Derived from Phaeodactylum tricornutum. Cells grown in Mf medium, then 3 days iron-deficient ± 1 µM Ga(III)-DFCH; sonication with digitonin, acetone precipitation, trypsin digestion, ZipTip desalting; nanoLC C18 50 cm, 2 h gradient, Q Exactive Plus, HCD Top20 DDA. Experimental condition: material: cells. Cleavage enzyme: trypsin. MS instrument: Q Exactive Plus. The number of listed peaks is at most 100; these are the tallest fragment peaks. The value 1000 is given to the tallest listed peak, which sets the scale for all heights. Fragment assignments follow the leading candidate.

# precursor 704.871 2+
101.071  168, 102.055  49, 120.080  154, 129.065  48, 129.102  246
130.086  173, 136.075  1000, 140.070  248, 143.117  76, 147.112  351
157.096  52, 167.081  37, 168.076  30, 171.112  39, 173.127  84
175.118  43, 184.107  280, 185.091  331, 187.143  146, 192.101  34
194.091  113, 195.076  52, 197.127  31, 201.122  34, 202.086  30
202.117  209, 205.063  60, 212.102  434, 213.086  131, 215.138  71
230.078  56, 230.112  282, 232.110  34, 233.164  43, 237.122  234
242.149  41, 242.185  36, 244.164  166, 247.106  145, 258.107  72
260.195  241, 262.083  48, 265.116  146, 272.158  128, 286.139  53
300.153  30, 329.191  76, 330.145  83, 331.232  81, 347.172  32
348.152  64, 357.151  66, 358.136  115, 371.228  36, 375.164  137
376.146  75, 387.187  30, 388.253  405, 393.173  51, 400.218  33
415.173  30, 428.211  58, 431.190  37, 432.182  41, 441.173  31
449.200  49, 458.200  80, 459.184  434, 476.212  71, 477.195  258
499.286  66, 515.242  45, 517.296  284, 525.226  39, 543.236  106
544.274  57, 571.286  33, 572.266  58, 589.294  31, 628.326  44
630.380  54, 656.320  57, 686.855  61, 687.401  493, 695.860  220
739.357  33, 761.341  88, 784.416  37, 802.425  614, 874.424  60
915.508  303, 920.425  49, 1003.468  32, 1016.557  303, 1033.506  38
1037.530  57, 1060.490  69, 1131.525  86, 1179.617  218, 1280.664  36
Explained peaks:
* 101.071 = a1
* 102.055 = immonium E
* 129.065 = internal GA
* 129.102 = y1-18
* 130.086 = y1-17
* 136.075 = immonium Y
* 143.117 = internal GI-28
* 147.112 = y1
* 171.112 = internal GI
* 187.143 = internal TL-28
* 197.127 = internal TL-18
* 202.117 = a2
* 212.102 = b2-18
* 213.086 = b2-17
* 215.138 = internal TL
* 230.112 = b2
* 237.122 = internal TY-28
* 242.149 = internal GAL
* 242.185 = y2-18
* 247.106 = internal TY-18
* 258.107 = internal EGA
* 260.195 = y2
* 265.116 = internal TY
* 286.139 = internal LDG
* 300.153 = internal GIE
* 331.232 = y3
* 371.228 = y4-17
* 375.164 = b3-18
* 376.146 = b3-17
* 387.187 = internal TLDG
* 388.253 = y4
* 393.173 = b3
* 476.212 = b4-18
* 477.195 = b4-17
* 499.286 = y5-18
* 517.296 = y5
* 589.294 = b5-18
* 630.380 = y6
* 687.401 = y7
* 695.860 = prec-18^2
* 761.341 = b7-18
* 784.416 = y8-18
* 802.425 = y8
* 874.424 = b8-18
* 915.508 = y9
* 1003.468 = b9-18
* 1016.557 = y10
* 1060.490 = b10-18
* 1131.525 = b11-18
* 1179.617 = y11
* 1280.664 = y12
Proposed peptide: QTYTLDGIEGALK (near certain, 99%)
PTMs: none
Formula: C62H101N15O22
Calculated monoisotopic mass: 1407.7246 Da
Explained intensity: 68%
Cleavages seen: 12 of 12
Order taken from the database: none